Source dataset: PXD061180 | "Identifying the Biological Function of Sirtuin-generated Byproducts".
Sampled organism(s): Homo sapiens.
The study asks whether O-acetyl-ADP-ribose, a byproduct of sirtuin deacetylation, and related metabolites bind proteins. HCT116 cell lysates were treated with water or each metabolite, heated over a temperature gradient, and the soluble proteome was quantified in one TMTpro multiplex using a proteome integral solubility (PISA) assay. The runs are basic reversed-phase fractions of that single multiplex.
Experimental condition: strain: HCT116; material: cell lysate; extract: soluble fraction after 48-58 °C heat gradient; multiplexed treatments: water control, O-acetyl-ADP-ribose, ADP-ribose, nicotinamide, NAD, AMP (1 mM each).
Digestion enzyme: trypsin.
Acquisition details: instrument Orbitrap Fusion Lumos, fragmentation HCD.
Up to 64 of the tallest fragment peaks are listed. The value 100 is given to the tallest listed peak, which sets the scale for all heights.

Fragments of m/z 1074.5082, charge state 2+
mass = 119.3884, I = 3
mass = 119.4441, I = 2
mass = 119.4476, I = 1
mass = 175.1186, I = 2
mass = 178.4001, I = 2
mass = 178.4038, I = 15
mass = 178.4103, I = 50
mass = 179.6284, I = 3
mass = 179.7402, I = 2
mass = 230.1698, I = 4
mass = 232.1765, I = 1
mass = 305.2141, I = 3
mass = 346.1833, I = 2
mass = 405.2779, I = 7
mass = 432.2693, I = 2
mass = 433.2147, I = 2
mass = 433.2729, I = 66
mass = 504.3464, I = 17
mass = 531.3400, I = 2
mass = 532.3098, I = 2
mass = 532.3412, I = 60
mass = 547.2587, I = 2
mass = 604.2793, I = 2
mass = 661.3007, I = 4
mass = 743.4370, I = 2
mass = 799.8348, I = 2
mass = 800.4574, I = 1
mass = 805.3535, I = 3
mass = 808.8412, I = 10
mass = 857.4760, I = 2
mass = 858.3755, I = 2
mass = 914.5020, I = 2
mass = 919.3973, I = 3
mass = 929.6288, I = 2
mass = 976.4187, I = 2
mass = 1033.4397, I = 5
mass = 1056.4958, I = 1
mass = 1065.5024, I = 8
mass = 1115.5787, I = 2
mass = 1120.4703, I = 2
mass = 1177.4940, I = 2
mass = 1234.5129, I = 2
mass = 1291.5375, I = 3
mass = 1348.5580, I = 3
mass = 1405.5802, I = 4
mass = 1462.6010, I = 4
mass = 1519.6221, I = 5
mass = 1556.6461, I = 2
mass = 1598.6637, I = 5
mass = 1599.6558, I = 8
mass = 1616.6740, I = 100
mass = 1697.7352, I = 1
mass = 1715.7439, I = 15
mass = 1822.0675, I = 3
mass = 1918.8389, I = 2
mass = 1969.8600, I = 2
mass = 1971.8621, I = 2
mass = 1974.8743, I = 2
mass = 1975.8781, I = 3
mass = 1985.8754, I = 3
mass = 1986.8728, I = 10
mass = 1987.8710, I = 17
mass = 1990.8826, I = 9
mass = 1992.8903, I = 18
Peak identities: 175.12 y1, 346.18 y4, 433.21 y5, 547.26 y7, 604.28 y8, 661.30 y9, 805.35 y11, 919.40 y13, 976.42 y14, 1033.44 y15, 1120.47 y16, 1177.49 y17, 1234.51 y18, 1291.54 y19, 1348.56 y20, 1405.58 y21, 1462.60 y22, 1519.62 y23, 1616.67 y24, 808.84 y24++, 1715.74 y25, 858.38 y25++, 433.27 b1, 532.34 b2, 743.44 b5, 800.46 b6, 857.48 b7, 914.50 b8, 1115.58 b11, 1598.66 y24-H2O, 1599.66 y24-NH3, 799.83 y24-H2O++, 1697.74 y25-H2O, 405.28 a1, 504.35 a2, 1065.50 parent-H2O++, 305.21 tag ion
Possible sequences:
1. [TMTpro]-QVPGGGGGGGSGGGGGSGGGGSGGGR | 99%
Calculated mass: 2147.0025 Da
Mass error: -0.3 ppm
Bond coverage: 20 of 25
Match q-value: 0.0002
Taxon: Homo sapiens
Residues whose order the peaks leave open: G16-S17